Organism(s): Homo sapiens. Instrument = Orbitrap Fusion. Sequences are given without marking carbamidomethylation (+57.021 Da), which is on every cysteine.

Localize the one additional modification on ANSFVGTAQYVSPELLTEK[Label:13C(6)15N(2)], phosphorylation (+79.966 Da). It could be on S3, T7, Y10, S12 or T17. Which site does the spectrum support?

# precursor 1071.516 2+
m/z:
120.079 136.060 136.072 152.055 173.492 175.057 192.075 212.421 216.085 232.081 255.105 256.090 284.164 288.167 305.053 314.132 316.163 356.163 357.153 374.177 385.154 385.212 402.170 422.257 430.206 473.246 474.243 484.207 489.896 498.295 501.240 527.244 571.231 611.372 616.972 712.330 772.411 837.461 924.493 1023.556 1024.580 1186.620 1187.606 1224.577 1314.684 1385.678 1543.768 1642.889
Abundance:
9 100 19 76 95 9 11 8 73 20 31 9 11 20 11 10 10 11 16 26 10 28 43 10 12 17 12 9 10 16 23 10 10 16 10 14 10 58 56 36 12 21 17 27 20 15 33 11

With the modification on S3 there is a fit to y14^2 at 772.411, y14 at 1543.768 and y15 at 1642.889; with it on T7 there is not. On the basis of y10 at 1186.620, y11 at 1314.684 and y14 at 1543.768, the site that fits is S3, not Y10. Checked against y8 at 924.493, y9 at 1023.556 and y14 at 1543.768: S3 fits, no fit for S12. Modified at S3: ANS[Phospho]FVGTAQYVSPELLTEK[Label:13C(6)15N(2)].

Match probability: 99%
Annotation:
imm. F	120.079
imm. Y	136.072
b3-H3PO4	255.105
y2	284.164
int. SPE	314.132
y3	385.212
b4-H3PO4	402.170
y4	498.295
b5-H3PO4	501.240
y5	611.372
y14^2	772.411
y7	837.461
y8	924.493
y9	1023.556
y10	1186.620
y10 isotope	1187.606
y11	1314.684
y12	1385.678
y14	1543.768
y15	1642.889